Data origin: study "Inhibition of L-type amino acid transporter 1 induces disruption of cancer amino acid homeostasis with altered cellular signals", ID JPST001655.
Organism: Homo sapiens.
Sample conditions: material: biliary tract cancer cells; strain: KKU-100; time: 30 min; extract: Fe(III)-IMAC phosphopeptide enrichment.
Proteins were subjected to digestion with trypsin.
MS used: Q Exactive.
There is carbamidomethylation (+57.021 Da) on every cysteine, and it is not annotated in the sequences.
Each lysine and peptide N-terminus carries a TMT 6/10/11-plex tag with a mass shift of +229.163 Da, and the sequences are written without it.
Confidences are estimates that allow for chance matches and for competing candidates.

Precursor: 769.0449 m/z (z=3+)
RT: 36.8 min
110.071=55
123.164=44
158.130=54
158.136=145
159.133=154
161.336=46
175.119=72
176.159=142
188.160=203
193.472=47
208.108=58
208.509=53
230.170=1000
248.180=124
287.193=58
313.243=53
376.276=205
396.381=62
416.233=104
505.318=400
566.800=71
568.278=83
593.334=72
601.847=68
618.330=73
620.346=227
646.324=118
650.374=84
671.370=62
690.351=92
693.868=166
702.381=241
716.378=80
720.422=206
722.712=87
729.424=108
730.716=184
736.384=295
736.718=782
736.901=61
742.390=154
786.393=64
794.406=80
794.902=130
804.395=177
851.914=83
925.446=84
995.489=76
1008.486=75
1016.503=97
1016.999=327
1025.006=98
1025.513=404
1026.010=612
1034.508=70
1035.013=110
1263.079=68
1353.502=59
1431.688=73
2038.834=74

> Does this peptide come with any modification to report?
Yes, the peptide has phosphorylation on S9.

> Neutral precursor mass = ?
Taking the proton mass 1.00728 off the m/z and then multiplying by 3 gives 2304.113 Da.

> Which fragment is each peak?
230.170 is cleaved tag | 287.193 is b(1) | 376.276 is y(1) | 416.233 is b(2) | 505.318 is y(2) | 618.330 is a(4) | 620.346 is y(3) | 646.324 is b(4) | 693.868 is b(8)-NH3 2+ | 702.381 is b(8) 2+ | 736.384 is prec-H3PO4 3+ | 794.406 is b(10)-H3PO4 2+ | 794.902 is b(10)-H3PO4 2+ isotope | 804.395 is y(5)-H3PO4 | 851.914 is b(11)-H3PO4 2+

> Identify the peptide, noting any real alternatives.
GETEERKDS(ph)DDEK
Probability correct: 99%

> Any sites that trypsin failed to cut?
Missed after R6 and K7; count 2.